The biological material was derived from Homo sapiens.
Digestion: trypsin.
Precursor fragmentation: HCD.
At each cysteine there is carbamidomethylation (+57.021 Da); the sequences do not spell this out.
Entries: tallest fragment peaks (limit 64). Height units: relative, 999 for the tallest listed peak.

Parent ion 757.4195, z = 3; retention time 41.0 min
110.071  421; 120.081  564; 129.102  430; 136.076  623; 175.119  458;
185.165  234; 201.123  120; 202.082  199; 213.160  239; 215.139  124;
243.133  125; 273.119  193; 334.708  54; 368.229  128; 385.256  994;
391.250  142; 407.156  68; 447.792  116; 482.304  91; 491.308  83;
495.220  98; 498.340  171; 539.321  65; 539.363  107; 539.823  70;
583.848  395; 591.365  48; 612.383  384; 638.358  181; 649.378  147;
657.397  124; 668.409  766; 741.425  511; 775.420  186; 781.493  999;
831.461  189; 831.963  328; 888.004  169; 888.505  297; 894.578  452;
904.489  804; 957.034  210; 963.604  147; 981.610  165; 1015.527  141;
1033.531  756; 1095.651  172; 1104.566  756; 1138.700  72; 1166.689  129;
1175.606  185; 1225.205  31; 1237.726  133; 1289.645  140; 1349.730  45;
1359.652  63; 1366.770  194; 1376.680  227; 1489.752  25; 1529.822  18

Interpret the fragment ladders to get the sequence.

The precursor's neutral mass is 2269.237 Da, given m/z 757.4195 and charge 3+.

y ions read from the C-terminal end; the starting point is water plus a proton (19.018):
y1 175.119: +156.101 = R
y3 385.256: +210.137 = possibly L/I + P (order not shown)
y4 498.340: +113.084 = L/I
y5 612.383: +114.043 = N
y6 741.425: +129.042 = E
y7 904.489: +163.064 = Y
y8 1033.531: +129.042 = E
y9 1104.566: +71.035 = A
y10 1175.606: +71.040 = A
y11 1289.645: +114.039 = N
y12 1376.680: +87.035 = S
y13 1489.752: +113.072 = L/I
MH+ minus the last y ion: 780.49 = a gap, left open

Take a proton (1.007) as the start and read the b series from the N-terminus:
b ion 539.363: +538.356 = a gap, left open
b ion 668.409: +129.046 = E
b ion 781.493: +113.084 = L/I
b ion 894.578: +113.085 = L/I
b ion 981.610: +87.032 = S
b ion 1095.651: +114.041 = N
b ion 1166.689: +71.038 = A
b ion 1237.726: +71.037 = A
b ion 1366.770: +129.044 = E
b ion 1529.822: +163.052 = Y

From these steps alone: <538.356>ELLSNAAEYENL<210.137>R. L is written for L/I.

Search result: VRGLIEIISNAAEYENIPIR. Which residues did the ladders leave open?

538.356 = VRGLI (calculated 538.359)
210.137 = PI (calculated 210.137)
Its calculated mass is 2269.243 Da, and the precursor gives 2269.237.

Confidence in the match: 99%
Peak annotations: 175.119 y1, 385.256 y3, 498.340 y4, 612.383 y5, 741.425 y6, 904.489 y7, 1033.531 y8, 1104.566 y9, 1175.606 y10, 1289.645 y11, 1376.680 y12, 1489.752 y13, 539.363 b5, 668.409 b6, 334.708 b6^2, 781.493 b7, 391.250 b7^2, 894.578 b8, 447.792 b8^2, 981.610 b9, 491.308 b9^2, 1095.651 b10, 1166.689 b11, 583.848 b11^2, 1237.726 b12, 1366.770 b13, 1529.822 b14, 368.229 y3-17, 1015.527 y8-18, 1359.652 y12-17, 120.081 b2-17^2, 963.604 b9-18, 482.304 b9-18^2, 539.321 b10-18^2, 1349.730 b13-17, 1138.700 a11, 201.123 int. IS, 202.082 int. SN, 215.139 int. IE-28, 243.133 int. IE, 273.119 int. SNA, 407.156 int. YEN, 136.076 Imm-Y, 539.823 b10-18^2 13C